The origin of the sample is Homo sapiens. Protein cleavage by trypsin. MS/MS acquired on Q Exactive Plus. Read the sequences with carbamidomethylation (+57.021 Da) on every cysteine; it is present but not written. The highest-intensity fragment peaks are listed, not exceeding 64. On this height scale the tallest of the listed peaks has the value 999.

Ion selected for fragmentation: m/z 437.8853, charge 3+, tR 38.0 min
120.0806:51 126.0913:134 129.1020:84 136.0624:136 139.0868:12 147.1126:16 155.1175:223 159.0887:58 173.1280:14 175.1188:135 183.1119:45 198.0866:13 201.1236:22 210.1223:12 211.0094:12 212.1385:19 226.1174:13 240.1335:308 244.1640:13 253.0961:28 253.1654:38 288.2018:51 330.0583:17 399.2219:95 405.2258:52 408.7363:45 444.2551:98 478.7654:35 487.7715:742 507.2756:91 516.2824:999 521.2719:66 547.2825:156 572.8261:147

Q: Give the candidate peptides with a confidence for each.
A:
1) S[Phospho]LGSALRPSTSR 0.99

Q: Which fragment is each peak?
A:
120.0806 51 ?
126.0913 134 ?
129.1020 84 ?
136.0624 136 ?
139.0868 12 ?
147.1126 16 ?
155.1175 223 ?
159.0887 58 ?
173.1280 14 ?
175.1188 135 y1
183.1119 45 b2-98
198.0866 13 ?
201.1236 22 ?
210.1223 12 ?
211.0094 12 ?
212.1385 19 ?
226.1174 13 ?
240.1335 308 b3-98
244.1640 13 ?
253.0961 28 a2
253.1654 38 ?
288.2018 51 ?
330.0583 17 ?
399.2219 95 ?
405.2258 52 precursor-98^3
408.7363 45 y7^2
444.2551 98 y8^2
478.7654 35 y9-18^2
487.7715 742 y9^2
507.2756 91 y10-18^2
516.2824 999 y10^2
521.2719 66 ?
547.2825 156 y5
572.8261 147 y11^2

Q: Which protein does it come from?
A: Vimentin (VIM, P08670), residues 39 to 50.

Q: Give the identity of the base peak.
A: The peak at m/z 516.2824 is y10^2: the last 10 residues (GSALRPSTSR), charge 2+.

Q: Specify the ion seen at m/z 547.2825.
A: m/z: 547.2825 | Ion: y5 | Description: the last 5 residues (PSTSR), charge 1+